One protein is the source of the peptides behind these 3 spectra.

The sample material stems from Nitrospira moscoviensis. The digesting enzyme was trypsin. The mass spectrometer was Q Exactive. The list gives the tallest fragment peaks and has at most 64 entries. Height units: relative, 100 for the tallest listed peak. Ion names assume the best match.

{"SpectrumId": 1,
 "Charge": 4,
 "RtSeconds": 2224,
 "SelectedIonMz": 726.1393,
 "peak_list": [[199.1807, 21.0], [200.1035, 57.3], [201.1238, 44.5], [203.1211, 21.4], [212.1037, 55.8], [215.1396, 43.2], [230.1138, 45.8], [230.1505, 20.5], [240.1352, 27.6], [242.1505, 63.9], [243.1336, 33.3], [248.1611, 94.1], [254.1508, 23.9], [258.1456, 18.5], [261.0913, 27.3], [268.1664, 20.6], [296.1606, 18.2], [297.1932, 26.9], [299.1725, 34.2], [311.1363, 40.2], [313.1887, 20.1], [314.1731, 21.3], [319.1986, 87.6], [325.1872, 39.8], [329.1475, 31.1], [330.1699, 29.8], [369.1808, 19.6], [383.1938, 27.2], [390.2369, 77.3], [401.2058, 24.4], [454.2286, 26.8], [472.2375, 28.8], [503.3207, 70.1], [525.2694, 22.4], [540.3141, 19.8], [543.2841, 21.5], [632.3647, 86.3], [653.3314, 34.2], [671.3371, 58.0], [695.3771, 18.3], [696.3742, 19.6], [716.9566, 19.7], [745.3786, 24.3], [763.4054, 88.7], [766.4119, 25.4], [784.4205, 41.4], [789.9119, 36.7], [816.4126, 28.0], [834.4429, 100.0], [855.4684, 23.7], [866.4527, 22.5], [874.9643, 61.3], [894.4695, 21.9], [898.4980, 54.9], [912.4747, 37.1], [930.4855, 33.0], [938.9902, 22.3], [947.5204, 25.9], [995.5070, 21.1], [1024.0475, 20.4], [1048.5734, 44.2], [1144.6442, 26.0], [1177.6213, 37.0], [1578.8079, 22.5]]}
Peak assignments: 248.1611 y2; 319.1986 y3; 390.2369 y4; 503.3207 y5; 632.3647 y6; 763.4054 y7; 834.4429 y8; 947.5204 y9; 1048.5734 y10; 1177.6213 y11; 1578.8079 y15; 789.9119 y15++; 874.9643 y17++; 938.9902 y18++; 1024.0475 y20++; 230.1138 b3; 472.2375 b5; 543.2841 b6; 671.3371 b7; 784.4205 b8; 855.4684 b9; 912.4747 b10; 230.1505 y2-H2O; 866.4527 y17-NH3++; 212.1037 b3-H2O; 325.1872 b4-H2O; 454.2286 b5-H2O; 525.2694 b6-H2O; 653.3314 b7-H2O; 766.4119 b8-H2O; 894.4695 b10-H2O; 200.1035 internal AQ; 201.1238 internal SL; 215.1396 internal TL; 240.1352 internal EK-H2O; 242.1505 internal QL; 243.1336 internal LE; 258.1456 internal EK; 261.0913 internal ME; 296.1606 internal LEA-H2O; 299.1725 internal GLQ; 311.1363 internal EAQ-H2O; 313.1887 internal AQL; 314.1731 internal LEA; 329.1475 internal EAQ; 330.1699 internal SLE; 401.2058 internal ASLE
Likeliest peptide: AASLEAQLAGLQGISGEKETLAMELAATK
Reliability: 0.99

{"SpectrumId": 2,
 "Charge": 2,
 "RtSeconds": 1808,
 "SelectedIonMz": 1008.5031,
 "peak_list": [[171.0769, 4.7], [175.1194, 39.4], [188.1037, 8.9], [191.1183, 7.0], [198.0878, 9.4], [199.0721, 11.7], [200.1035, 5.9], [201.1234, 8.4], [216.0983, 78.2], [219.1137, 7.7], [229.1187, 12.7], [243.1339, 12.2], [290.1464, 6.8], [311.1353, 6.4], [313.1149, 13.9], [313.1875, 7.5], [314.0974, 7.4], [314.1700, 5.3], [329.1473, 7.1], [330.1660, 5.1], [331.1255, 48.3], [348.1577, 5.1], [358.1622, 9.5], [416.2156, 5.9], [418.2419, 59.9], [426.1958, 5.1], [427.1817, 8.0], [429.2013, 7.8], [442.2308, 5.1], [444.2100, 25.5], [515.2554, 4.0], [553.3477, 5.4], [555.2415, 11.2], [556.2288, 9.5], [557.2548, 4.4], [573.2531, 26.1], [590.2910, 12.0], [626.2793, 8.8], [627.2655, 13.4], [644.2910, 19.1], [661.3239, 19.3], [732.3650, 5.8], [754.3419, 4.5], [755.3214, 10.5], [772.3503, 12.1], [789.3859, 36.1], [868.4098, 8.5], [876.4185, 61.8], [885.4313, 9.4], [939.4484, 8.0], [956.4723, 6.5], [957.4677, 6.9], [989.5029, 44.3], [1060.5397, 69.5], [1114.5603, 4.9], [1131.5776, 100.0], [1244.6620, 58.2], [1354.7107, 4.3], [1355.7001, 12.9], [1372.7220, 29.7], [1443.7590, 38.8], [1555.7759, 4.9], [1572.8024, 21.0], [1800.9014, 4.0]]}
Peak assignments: 175.1194 y1; 290.1464 y2; 418.2419 y3; 590.2910 y5; 661.3239 y6; 732.3650 y7; 789.3859 y8; 876.4185 y9; 989.5029 y10; 1060.5397 y11; 1131.5776 y12; 1244.6620 y13; 1372.7220 y14; 1443.7590 y15; 1572.8024 y16; 1800.9014 y18; 216.0983 b2; 331.1255 b3; 444.2100 b4; 573.2531 b5; 644.2910 b6; 772.3503 b7; 885.4313 b8; 956.4723 b9; 515.2554 y4-H2O; 1114.5603 y12-NH3; 1354.7107 y14-H2O; 1555.7759 y16-NH3; 198.0878 b2-H2O; 199.0721 b2-NH3; 313.1149 b3-H2O; 314.0974 b3-NH3; 426.1958 b4-H2O; 427.1817 b4-NH3; 555.2415 b5-H2O; 556.2288 b5-NH3; 626.2793 b6-H2O; 627.2655 b6-NH3; 754.3419 b7-H2O; 755.3214 b7-NH3; 868.4098 b8-NH3; 939.4484 b9-NH3; 188.1037 a2; 416.2156 a4; 200.1035 internal AQ; 201.1234 internal LS; 229.1187 internal DL; 243.1339 internal LE; 311.1353 internal EAQ-H2O; 313.1875 internal AQL; 314.1700 internal LEA; 329.1473 internal EAQ; 330.1660 internal TDL; 358.1622 internal DLE; 429.2013 internal DLEA; 442.2308 internal LEAQ; 957.4677 b9 13C
Likeliest peptide: NTDLEAQLAALSGAAGDKDR
Reliability: 0.99

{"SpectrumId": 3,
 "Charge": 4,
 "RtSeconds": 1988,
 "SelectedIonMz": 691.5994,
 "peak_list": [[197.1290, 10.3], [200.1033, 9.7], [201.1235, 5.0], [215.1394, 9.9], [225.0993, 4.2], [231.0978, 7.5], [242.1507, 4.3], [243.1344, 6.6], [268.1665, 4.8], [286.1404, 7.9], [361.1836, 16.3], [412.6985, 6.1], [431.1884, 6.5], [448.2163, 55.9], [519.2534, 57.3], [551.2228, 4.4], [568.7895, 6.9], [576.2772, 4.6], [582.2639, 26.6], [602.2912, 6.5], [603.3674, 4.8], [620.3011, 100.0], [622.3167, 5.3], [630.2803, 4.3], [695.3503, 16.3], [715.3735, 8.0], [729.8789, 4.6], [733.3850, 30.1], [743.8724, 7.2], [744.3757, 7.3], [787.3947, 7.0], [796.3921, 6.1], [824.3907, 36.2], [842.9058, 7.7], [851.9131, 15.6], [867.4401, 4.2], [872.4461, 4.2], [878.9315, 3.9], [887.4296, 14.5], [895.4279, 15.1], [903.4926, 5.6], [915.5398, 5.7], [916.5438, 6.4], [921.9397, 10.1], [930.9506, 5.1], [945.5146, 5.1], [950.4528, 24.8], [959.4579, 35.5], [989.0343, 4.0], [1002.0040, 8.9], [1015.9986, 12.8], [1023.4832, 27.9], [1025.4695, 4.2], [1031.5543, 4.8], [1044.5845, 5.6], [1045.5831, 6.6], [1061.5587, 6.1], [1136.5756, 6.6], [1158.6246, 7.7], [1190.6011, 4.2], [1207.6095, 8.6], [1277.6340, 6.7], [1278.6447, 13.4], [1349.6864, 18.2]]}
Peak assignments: 361.1836 y3; 448.2163 y4; 519.2534 y5; 620.3011 y6; 733.3850 y7; 903.4926 y9; 1061.5587 y11; 1190.6011 y12; 1277.6340 y13; 582.2639 b5; 695.3503 b6; 824.3907 b7; 412.6985 b7++; 895.4279 b8; 1023.4832 b9; 1136.5756 b10; 568.7895 b10++; 1207.6095 b11; 1278.6447 b12; 1349.6864 b13; 743.8724 b14++; 787.3947 b15++; 851.9131 b16++; 887.4296 b17++; 930.9506 b18++; 959.4579 b19++; 1015.9986 b20++; 431.1884 y4-NH3; 602.2912 y6-H2O; 842.9058 b16-H2O++; 921.9397 b18-H2O++; 950.4528 b19-H2O++; 796.3921 a7; 197.1290 internal LT-H2O; 200.1033 internal AQ; 215.1394 internal LT; 225.0993 internal HS; 242.1507 internal QL; 243.1344 internal EL; 744.3757 b14++ 13C
Likeliest peptide: [Gln->pyro-Glu]-QRNAELEAQLAAAHSEASGLLTASGER
Reliability: 0.99

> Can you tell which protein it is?
Putative Outer membrane protein, OmpA/MotB family (NITMOv2_0198, A0A0K2G6R5).

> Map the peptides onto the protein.
NTDLEAQLAALSGAAGDKDR (141-160), QRNAELEAQLAAAHSEASGLLTASGER (170-196), AASLEAQLAGLQGISGEKETLAMELAATK (210-238).

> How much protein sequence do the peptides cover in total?
76 of 415 residues; coverage 18%.